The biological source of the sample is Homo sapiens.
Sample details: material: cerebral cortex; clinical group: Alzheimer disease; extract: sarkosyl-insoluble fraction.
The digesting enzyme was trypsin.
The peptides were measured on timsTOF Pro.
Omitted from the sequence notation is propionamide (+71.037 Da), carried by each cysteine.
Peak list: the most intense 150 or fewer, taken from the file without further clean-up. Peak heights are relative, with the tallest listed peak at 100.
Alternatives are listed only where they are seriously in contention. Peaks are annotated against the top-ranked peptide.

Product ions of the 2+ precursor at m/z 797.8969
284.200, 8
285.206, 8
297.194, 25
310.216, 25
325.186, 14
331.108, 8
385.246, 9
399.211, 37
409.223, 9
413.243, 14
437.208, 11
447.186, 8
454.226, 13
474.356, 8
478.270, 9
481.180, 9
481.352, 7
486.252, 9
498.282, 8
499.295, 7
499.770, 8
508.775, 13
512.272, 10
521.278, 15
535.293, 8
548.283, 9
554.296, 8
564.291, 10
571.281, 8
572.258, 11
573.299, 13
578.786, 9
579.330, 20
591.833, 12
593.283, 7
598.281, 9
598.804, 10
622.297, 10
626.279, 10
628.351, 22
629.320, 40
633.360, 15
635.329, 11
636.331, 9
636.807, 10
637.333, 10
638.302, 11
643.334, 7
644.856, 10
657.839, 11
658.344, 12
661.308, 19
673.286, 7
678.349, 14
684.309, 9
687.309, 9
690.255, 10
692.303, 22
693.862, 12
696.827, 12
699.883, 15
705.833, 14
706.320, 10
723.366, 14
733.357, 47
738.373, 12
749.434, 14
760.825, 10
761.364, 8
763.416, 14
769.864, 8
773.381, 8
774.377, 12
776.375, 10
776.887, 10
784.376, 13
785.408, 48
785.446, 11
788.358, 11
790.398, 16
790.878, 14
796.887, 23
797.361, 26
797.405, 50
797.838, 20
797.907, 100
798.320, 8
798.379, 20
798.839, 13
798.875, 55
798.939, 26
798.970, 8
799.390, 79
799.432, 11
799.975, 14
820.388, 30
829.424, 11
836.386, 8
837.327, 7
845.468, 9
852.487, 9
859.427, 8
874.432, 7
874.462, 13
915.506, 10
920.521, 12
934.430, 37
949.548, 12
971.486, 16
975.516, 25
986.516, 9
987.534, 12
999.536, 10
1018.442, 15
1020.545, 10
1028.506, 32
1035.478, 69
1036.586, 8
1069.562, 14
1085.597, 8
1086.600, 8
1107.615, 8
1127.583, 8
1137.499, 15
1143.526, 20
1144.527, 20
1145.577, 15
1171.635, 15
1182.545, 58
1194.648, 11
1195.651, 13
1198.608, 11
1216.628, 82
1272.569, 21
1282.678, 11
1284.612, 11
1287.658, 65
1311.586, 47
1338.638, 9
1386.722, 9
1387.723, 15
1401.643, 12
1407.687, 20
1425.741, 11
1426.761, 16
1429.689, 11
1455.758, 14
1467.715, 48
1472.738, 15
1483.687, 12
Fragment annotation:
1035.478,y9
1182.545,y10
1311.586,y11
733.357,y6
934.430,y8
820.388,y7
521.278,y4
413.243,b4
705.833,y12++
696.827,y12-H2O++
385.246,a4
284.200,b3
Interpretation: ALVEFTNSPDCLSK (prob. 0.99)
Chemical formula: C69H111N17O24S | Theoretical neutral mass: 1593.7709 Da | Mass error: +5.3 ppm | Matched intensity: 14% | Cleavages seen: 8 of 13 | Protein: Exportin-7 (XPO7, Q9UIA9) | Residues: 33-46 | Organism: Homo sapiens | Observed mass: 1593.779 Da | Residues whose order the peaks leave open: A1-L2, P9-D10, C11-K14